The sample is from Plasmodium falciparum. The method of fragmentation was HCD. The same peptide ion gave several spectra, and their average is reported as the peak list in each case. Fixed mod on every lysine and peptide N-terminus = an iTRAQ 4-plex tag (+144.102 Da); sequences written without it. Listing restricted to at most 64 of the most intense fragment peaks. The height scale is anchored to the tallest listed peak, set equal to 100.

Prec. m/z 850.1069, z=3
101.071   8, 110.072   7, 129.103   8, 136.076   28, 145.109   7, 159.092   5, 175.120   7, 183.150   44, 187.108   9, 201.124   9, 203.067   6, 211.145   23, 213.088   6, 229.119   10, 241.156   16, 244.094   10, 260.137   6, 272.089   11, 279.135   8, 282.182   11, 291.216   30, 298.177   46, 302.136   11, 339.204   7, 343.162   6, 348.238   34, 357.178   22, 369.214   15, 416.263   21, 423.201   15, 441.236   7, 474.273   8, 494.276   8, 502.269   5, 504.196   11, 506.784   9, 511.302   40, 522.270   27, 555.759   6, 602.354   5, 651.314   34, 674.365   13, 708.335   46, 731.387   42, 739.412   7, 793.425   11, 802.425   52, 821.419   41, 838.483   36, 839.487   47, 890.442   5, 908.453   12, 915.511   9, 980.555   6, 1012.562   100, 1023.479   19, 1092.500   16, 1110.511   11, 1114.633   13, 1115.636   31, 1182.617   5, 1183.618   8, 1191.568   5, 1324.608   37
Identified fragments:
| m/z | ion |
|---|---|
| 291.216 | y1 |
| 348.238 | y2 |
| 511.302 | y3 |
| 674.365 | y4 |
| 731.387 | y5 |
| 802.425 | y6 |
| 915.511 | y7 |
| 1012.562 | y8 |
| 506.784 | y8++ |
| 260.137 | b1 |
| 423.201 | b2 |
| 522.270 | b3 |
| 651.314 | b4 |
| 708.335 | b5 |
| 821.419 | b6 |
| 908.453 | b7 |
| 1023.479 | b8 |
| 1110.511 | b9 |
| 1324.608 | b11 |
| 890.442 | b7-H2O |
| 1092.500 | b9-H2O |
| 1191.568 | b10-H2O |
| 494.276 | a3 |
| 793.425 | a6 |
| 183.150 | internal-PI-CO |
| 187.108 | internal-SV |
| 201.124 | internal-LS |
| 203.067 | internal-SD |
| 211.145 | internal-PI |
| 229.119 | internal-VE |
| 282.182 | internal-PIA |
| 302.136 | internal-DSV |
| 339.204 | internal-PIAG |
| 502.269 | internal-PIAGY |
| 136.076 | Imm-Y |
| 145.109 | tag ion |
Shortlist:
  DYVEGLSDSVDLVPIAGYYGK	very high, 99%
PTMs: only the fixed ones; Bonds covered: 18 of 20; Residues the ladder does not order: V10-D11, L12-V13